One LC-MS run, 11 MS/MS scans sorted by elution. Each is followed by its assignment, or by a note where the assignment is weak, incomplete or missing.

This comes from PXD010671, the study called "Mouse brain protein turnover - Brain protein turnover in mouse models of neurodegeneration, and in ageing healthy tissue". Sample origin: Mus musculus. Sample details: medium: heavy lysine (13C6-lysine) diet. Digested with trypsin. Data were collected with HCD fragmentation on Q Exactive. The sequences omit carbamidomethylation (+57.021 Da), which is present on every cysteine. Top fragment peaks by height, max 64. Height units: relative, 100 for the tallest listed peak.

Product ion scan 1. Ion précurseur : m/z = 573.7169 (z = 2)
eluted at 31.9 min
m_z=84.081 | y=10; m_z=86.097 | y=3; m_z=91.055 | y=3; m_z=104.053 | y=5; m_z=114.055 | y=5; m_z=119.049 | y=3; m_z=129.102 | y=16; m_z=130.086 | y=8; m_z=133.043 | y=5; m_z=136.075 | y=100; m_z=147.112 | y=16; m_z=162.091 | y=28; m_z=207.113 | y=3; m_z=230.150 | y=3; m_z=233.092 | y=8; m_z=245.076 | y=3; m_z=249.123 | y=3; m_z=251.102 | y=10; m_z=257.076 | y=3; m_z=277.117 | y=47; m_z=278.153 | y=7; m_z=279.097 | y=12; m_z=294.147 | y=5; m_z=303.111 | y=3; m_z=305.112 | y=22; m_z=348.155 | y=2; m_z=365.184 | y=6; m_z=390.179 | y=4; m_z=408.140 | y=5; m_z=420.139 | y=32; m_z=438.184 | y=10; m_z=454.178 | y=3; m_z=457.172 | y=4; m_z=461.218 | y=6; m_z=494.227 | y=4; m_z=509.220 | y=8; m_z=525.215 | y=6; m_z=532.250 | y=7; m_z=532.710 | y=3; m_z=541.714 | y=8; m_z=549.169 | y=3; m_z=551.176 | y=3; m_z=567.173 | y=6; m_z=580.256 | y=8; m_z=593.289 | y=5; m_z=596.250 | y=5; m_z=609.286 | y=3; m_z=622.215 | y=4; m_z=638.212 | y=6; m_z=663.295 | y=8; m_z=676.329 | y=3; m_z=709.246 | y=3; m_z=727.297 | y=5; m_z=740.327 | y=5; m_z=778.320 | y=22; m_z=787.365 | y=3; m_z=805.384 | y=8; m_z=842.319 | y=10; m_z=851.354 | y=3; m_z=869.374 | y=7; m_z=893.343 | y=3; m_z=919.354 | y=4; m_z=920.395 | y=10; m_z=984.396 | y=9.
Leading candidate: (+26.02)-YDDM(+15.99)AACMK
Posterior probability: 85%
Runners-up: (+26.02)-YDDMAACM(+15.99)K 5%
Modifications: an acetaldehyde adduct on the N-terminus and oxidation on M4
Share of listed intensity explained: 68%
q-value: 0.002
Fragment ions, taking the likeliest candidate: immonium Y at 136.075; a2 at 277.117; b3 at 420.139; a1 at 162.091; b2 at 305.112; y7-CH4SO at 778.320; y1-H2O at 129.102; y1 at 147.112; immonium K-NH3 at 84.081; y7 at 842.319; y3 at 438.184; y6-CH4SO at 663.295; y1-NH3 at 130.086; y5 at 580.256; precursor-CH4SO(2+) at 541.714; y4 at 509.220; y2 at 278.153; b5 at 638.212; b4 at 567.173; immonium M at 104.053; y6 at 727.297; immonium C(cam) at 133.043; y8-CH4SO at 893.343; b6 at 709.246; internal AAC at 303.111; b4-H2O at 549.169

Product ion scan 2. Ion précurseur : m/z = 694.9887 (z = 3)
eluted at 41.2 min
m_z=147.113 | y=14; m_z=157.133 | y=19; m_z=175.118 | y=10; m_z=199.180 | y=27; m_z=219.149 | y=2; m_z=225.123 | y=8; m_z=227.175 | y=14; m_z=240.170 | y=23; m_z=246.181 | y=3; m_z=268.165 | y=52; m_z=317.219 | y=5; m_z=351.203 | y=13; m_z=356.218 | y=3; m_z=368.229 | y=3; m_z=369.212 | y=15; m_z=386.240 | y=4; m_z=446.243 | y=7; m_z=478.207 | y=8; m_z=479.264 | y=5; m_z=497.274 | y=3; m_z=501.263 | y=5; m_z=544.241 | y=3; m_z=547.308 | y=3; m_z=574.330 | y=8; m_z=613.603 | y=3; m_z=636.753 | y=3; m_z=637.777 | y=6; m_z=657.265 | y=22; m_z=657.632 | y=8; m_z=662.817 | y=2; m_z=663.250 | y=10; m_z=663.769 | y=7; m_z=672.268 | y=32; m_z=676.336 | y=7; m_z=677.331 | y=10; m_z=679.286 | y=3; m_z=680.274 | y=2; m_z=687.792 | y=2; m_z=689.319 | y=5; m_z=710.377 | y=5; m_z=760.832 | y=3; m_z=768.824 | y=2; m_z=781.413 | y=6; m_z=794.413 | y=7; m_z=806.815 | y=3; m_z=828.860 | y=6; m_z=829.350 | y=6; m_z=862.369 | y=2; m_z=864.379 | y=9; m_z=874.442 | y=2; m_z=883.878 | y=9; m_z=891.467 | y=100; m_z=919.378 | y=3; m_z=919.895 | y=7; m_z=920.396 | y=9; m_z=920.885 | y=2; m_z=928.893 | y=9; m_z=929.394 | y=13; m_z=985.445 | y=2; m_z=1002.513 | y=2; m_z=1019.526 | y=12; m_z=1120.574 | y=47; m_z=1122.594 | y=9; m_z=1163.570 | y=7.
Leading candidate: LLEAHEEQNSEAYTEAVK with a sodium ion in place of a proton (+21.982 Da) (unlocalised)
Posterior probability: 90%
Runners-up: none
Fragment ions: a2 at 199.180; b2 at 227.175; y1 at 147.113; y16(2+) 13C at 929.394; y15(2+) at 864.379; y16-NH3(2+) at 920.396; y16(2+) at 928.893; b15(2+) at 883.878; b8-NH3(2+) at 478.207; y16-H2O(2+) at 919.895; y14(2+) at 828.860; y7 at 781.413; y6 at 710.377; precursor-NH3(3+) at 689.319; y3 at 317.219; b3 at 356.218; y5 at 547.308; y2 at 246.181; b13(2+) at 768.824; y17(2+) at 985.445

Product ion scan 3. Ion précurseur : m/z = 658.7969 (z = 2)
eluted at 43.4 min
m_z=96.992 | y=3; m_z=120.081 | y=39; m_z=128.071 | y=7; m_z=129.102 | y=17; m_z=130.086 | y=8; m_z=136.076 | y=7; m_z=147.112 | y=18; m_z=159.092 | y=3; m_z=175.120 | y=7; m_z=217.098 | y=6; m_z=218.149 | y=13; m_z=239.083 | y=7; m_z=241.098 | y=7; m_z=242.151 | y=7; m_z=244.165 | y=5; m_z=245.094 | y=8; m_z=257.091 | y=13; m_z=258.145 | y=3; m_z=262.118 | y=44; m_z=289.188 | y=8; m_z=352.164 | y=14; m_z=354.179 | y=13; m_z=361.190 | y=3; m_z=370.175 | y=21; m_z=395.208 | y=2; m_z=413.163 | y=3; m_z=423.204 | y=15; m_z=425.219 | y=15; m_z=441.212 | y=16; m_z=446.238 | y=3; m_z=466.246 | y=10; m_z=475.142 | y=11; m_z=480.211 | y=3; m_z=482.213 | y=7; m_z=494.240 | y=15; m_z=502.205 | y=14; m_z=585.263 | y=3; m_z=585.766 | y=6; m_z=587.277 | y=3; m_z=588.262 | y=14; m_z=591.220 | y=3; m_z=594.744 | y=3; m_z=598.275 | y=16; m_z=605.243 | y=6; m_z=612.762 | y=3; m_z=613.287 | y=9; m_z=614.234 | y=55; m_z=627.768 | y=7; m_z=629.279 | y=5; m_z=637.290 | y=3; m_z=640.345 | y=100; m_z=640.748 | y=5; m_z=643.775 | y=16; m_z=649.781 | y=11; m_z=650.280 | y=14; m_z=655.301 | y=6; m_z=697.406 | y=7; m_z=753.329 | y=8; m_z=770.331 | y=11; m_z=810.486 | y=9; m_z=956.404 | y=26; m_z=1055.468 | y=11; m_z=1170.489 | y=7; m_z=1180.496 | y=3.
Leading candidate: FNVWDTAGQEK plus a sodium ion in place of a proton (+21.982 Da), site not determined
Posterior probability: 90%
Runners-up: none
Fragment ions: b2 at 262.118; immonium F at 120.081; y8 at 956.404; y1 at 147.112; y1-H2O at 129.102; precursor-NH3(2+) at 650.280; precursor-H2O(2+) at 649.781; y7 at 770.331; y9 at 1055.468; y1-NH3 at 130.086; b2-NH3 at 245.094; b10 at 1170.489; y6 at 655.301; y10(2+) at 585.263; immonium W at 159.092; b3 at 361.190; y6-H2O at 637.290

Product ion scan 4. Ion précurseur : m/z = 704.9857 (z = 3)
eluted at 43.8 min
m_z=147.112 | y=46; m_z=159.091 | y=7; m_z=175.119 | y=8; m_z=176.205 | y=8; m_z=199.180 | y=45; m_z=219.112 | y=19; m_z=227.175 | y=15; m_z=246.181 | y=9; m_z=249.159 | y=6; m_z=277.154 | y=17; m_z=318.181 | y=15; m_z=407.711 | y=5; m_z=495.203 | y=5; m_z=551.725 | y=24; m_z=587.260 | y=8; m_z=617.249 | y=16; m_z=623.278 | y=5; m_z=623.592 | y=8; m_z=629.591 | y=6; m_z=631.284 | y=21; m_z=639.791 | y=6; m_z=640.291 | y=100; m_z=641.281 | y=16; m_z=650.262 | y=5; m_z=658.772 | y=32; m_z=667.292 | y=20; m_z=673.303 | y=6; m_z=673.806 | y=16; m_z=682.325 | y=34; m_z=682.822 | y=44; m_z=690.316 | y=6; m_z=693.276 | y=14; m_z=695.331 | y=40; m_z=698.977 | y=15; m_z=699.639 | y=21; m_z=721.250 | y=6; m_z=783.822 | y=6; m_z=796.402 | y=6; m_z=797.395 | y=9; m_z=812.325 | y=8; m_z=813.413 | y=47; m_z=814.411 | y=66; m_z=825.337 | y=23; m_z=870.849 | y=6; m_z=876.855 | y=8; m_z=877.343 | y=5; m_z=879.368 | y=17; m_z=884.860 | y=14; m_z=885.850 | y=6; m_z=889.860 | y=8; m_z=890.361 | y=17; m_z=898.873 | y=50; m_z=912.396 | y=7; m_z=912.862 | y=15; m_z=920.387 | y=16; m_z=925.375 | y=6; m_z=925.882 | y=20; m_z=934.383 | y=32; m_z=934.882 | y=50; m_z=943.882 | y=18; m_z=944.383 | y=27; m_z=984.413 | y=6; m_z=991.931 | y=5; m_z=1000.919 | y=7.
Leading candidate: LLEAHEEQNVDSYTEAVK with a calcium ion in place of two protons (+37.947 Da); the site is not settled
Posterior probability: 35%
Runners-up: none
Fragment ions: y16-H2O(2+) at 934.882; b15(2+) at 898.873; y1 at 147.112; a2 at 199.180; y12-H2O(2+) at 682.822; b16(2+) at 934.383; b11(2+) at 658.772; y16(2+) 13C at 944.383; b9(2+) at 551.725; b14-H2O(2+) at 825.337; b16-NH3(2+) at 925.882; y17(3+) at 667.292; y16(2+) at 943.882; b15-NH3(2+) at 890.361; y15(2+) at 879.368; b2 at 227.175; precursor-H2O(3+) at 698.977; b12-H2O(2+) at 693.276; y7 at 797.395; y2 at 246.181; b15-H2O(2+) at 889.860; b16-H2O(2+) at 925.375; y15-NH3(2+) at 870.849; y16(3+) at 629.591; b13(2+) at 783.822; b11-NH3(2+) at 650.262

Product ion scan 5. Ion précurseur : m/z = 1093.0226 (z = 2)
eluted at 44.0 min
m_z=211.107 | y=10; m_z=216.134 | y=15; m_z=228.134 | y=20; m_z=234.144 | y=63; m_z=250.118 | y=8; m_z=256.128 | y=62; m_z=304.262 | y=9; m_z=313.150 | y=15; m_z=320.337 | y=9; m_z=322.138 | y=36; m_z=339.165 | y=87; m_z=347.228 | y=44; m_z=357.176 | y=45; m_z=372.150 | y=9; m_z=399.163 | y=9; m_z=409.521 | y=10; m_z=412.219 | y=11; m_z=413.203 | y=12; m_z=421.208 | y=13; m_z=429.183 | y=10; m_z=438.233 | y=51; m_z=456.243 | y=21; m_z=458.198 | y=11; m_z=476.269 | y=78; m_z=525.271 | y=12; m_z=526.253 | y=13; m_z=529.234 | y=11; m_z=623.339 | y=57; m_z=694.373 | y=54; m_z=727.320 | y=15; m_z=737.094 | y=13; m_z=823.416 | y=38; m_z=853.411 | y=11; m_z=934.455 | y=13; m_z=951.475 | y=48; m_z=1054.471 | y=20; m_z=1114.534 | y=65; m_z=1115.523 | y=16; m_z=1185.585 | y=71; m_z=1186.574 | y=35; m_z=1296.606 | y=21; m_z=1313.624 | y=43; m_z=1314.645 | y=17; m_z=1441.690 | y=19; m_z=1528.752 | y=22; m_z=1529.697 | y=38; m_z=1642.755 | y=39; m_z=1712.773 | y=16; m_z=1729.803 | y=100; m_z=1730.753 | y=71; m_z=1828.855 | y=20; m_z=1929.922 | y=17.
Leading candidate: (+26.02)-QTTVSNSQQAYQEAFEISK
Posterior probability: 85%
Runners-up: none
Modifications: an acetaldehyde adduct on the N-terminus
Share of listed intensity explained: 75%
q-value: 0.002
Fragment ions: y15 at 1729.803; b3-H2O at 339.165; y4 at 476.269; y10 at 1185.585; y9 at 1114.534; y2 at 234.144; b2 at 256.128; y5 at 623.339; y6 at 694.373; b4-H2O at 438.233; y8 at 951.475; b3 at 357.176; y3 at 347.228; y11 at 1313.624; y14 at 1642.755; y7 at 823.416; b4 at 456.243; y11-NH3 at 1296.606; b10-NH3 at 1054.471; y16 at 1828.855; a2 at 228.134; y12 at 1441.690; y17 at 1929.922; y15-NH3 at 1712.773; y2-H2O at 216.134; b7-NH3 at 727.320; b5-NH3 at 526.253; y8-NH3 at 934.455; b5-H2O at 525.271; internal NSQQ at 458.198

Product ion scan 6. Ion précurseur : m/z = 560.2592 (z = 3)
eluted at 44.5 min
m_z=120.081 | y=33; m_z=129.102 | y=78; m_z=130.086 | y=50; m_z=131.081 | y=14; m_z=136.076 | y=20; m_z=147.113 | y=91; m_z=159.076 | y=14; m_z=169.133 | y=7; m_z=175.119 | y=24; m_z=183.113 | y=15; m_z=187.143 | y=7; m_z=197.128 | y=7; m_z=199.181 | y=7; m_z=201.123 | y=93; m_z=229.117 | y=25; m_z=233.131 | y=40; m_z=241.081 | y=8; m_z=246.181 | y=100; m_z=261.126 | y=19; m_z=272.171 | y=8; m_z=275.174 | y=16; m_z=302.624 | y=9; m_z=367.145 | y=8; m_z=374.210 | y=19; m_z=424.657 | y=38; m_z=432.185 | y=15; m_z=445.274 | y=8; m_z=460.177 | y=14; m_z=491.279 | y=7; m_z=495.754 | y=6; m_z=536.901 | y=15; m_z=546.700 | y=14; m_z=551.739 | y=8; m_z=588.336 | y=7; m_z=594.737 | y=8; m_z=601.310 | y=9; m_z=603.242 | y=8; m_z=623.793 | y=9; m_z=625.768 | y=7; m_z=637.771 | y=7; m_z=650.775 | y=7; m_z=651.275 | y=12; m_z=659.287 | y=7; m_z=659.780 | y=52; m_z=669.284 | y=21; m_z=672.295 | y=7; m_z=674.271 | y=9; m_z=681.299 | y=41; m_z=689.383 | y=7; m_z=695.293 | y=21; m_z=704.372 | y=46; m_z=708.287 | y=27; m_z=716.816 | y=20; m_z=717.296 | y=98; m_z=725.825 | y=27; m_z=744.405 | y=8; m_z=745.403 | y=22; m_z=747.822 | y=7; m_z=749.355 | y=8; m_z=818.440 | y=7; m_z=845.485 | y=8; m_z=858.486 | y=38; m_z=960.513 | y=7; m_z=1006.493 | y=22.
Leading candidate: DLLSHEDAATLNDVK plus a calcium ion in place of two protons (+37.947 Da), site not determined
Posterior probability: 90%
Runners-up: none
Fragment ions: y2 at 246.181; b13(2+) at 717.296; a2 at 201.123; y1 at 147.113; y1-H2O at 129.102; b12(2+) at 659.780; y1-NH3 at 130.086; b7(2+) at 424.657; b13-H2O(2+) at 708.287; y13(2+) at 725.825; b2 at 229.117; y12(2+) at 669.284; y13-H2O(2+) at 716.816; b8(2+) at 460.177; b12-NH3(2+) at 651.275; b6(2+) at 367.145; y6 at 689.383; b12-H2O(2+) at 650.775; y5 at 588.336; y11(2+) at 625.768

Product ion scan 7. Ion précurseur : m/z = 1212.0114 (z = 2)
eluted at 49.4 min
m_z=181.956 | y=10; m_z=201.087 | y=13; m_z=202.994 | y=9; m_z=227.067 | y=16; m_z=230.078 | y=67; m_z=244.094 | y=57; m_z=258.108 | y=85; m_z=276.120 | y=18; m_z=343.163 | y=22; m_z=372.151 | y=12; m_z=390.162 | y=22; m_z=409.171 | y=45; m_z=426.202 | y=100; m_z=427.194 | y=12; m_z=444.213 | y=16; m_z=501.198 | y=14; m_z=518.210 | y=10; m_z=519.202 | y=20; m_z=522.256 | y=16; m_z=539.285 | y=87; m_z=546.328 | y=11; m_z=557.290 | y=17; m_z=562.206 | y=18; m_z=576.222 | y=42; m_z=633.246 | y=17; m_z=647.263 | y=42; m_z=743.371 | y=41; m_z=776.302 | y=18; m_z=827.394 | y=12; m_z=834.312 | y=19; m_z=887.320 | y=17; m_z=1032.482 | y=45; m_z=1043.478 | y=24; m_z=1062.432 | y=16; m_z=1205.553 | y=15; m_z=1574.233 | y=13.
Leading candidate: DNLTLWTSDTQGDEAEAGEGGE(+14.02)N
Posterior probability: 85%
Runners-up: none
Modifications: methylation on E22
Share of listed intensity explained: 69%
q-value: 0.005
Fragment ions: b4-H2O at 426.202; b5-H2O at 539.285; y2-H2O at 258.108; b2 at 230.078; internal GEG at 244.094; y7 at 647.263; y6 at 576.222; b6 at 743.371; b3 at 343.163; y4 at 390.162; y5 at 519.202; y8 at 776.302; y2 at 276.120; b5 at 557.290; b4 at 444.213; y5-H2O at 501.198; internal EA at 201.087; b7-NH3 at 827.394; y4-H2O at 372.151

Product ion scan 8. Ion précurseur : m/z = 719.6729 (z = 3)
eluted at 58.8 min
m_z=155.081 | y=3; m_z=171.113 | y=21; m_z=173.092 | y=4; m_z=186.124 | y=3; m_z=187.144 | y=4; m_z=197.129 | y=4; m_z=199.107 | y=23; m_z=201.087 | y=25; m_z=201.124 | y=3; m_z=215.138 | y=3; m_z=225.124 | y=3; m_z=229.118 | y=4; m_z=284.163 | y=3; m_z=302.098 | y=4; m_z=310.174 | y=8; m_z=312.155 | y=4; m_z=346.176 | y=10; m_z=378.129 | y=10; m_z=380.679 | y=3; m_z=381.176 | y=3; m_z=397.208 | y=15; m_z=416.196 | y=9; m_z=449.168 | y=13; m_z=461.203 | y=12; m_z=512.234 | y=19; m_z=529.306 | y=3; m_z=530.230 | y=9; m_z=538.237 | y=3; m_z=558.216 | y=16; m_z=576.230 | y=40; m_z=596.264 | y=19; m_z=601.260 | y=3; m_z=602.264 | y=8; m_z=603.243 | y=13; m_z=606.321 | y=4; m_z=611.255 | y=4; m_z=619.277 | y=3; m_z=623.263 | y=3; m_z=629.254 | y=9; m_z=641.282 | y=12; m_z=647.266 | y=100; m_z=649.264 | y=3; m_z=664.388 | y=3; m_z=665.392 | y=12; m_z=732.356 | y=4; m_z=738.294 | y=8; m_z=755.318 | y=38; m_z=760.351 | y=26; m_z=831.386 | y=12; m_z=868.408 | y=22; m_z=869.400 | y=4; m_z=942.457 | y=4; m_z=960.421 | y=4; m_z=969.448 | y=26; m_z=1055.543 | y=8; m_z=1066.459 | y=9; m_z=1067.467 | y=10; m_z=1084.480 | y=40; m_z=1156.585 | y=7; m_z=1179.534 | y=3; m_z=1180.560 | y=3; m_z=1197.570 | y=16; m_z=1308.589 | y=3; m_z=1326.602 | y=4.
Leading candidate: (+26.02)-TAFDDAIAELDTLNEDSYK
Posterior probability: 90%
Runners-up: none
Modifications: an acetaldehyde adduct on the N-terminus
Share of listed intensity explained: 80%
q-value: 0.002
Fragment ions: b6 at 647.266; b5 at 576.230; y9 at 1084.480; y6 at 755.318; y8 at 969.448; b7 at 760.351; internal AE at 201.087; b2 at 199.107; y7 at 868.408; a2 at 171.113; y4 at 512.234; y10 at 1197.570; b5-H2O at 558.216; y3 at 397.208; internal AFDD at 449.168; b8 at 831.386; b4 at 461.203; y5 at 641.282; y9-H2O 13C at 1067.467; internal FDD at 378.129; b3 at 346.176; b6-H2O at 629.254; y9-H2O at 1066.459; y2 at 310.174; y6-NH3 at 738.294; internal TL-CO at 187.144; internal AE-CO at 173.092; internal LD at 229.118; b9 at 960.421; internal TL-H2O at 197.129; y11 at 1326.602; internal DDA at 302.098; a7 at 732.356; internal LD-CO at 201.124; y5-H2O at 623.263; internal TL at 215.138; y11-H2O at 1308.589

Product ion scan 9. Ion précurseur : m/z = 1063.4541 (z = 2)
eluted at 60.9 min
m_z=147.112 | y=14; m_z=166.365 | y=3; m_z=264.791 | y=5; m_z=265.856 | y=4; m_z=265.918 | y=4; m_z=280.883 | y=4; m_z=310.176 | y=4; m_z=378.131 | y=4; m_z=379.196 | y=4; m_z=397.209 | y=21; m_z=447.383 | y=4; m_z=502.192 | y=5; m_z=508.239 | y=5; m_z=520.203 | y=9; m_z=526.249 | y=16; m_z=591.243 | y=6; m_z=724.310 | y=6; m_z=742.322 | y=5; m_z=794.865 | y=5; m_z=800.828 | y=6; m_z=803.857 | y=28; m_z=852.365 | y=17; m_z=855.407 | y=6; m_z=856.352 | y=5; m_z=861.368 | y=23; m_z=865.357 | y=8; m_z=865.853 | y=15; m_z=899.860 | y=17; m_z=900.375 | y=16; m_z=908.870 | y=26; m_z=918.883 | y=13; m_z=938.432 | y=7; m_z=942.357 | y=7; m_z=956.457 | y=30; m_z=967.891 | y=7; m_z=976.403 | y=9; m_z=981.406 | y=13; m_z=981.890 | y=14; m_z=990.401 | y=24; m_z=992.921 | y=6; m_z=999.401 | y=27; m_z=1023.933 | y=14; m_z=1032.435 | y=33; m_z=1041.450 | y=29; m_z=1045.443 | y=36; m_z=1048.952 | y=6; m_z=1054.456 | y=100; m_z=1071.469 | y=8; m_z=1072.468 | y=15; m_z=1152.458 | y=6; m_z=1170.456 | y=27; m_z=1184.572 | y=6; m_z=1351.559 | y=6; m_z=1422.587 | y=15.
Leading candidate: AAFDDAIAELDTLSEESYK and a calcium ion in place of two protons (+37.947 Da), position not fixed by the fragments
Posterior probability: 90%
Runners-up: none
Fragment ions: precursor-H2O(2+) at 1054.456; y8 at 956.457; y14(2+) at 803.857; b11 at 1170.456; y15(2+) at 861.368; y3 at 397.209; y15-H2O(2+) at 852.365; y4 at 526.249; y12 at 1422.587; y1 at 147.112; y16(2+) at 918.883; b5 at 520.203; y9 at 1071.469; y8-H2O at 938.432; b9 at 942.357; y10 at 1184.572; b11-H2O at 1152.458; y7 at 855.407; b6 at 591.243; y11 at 1351.559; y6-H2O at 724.310; y6 at 742.322; y14-H2O(2+) at 794.865; b5-H2O at 502.192; y4-H2O at 508.239; internal FDD at 378.131; y2 at 310.176; y3-H2O at 379.196

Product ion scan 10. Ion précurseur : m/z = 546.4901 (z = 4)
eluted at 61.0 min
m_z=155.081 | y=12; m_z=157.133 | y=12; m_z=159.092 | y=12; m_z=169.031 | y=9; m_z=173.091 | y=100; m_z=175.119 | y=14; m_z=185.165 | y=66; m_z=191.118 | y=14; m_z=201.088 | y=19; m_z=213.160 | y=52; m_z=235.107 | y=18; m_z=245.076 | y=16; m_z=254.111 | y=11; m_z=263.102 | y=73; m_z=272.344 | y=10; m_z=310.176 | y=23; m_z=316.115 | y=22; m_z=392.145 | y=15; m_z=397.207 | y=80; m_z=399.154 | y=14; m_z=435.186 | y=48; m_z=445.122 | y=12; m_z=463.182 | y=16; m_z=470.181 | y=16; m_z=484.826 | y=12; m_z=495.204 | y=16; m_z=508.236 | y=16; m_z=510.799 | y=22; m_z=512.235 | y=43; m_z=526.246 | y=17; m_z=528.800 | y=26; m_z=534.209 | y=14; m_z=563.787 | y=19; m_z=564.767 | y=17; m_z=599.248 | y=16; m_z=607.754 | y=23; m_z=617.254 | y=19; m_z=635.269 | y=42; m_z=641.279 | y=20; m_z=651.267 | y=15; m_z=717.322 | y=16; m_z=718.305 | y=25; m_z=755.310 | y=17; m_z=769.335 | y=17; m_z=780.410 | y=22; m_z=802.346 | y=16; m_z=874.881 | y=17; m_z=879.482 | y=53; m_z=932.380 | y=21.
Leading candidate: TAFDEAIAELDTLNEDSYK with a potassium ion in place of a proton (+37.956 Da); the site is not settled
Posterior probability: 90%
Runners-up: none
Fragment ions: b2 at 173.091; y3 at 397.207; b4 at 435.186; y4 at 512.235; b6 at 635.269; y12(2+) at 718.305; y2 at 310.176; internal DEA at 316.115; y16(2+) at 932.380; y5 at 641.279; b6-H2O at 617.254; y15(2+) at 874.881; y6 at 755.310; y4-NH3 at 495.204; internal AFDE at 463.182; internal FDE at 392.145; b2-H2O at 155.081

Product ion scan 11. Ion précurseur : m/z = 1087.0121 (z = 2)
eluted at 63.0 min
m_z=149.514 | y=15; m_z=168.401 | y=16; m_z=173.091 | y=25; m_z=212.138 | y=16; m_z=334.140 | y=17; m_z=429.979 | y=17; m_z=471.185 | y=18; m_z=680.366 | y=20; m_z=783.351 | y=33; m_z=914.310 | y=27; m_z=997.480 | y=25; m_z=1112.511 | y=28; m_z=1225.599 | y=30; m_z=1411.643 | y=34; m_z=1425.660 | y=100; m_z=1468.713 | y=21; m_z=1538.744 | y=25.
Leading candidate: TAFDEAIAELDTLNE(+14.02)ESYK
Posterior probability: 20%
Runners-up: TAFDEAIAELDTLNEE(+14.02)SYK 20%
Fragment ions, taking the likeliest candidate: y12 at 1425.660; y6 at 783.351; y10 at 1225.599; y9 at 1112.511; y8 at 997.480; b2 at 173.091; y13 at 1538.744; internal AFD at 334.140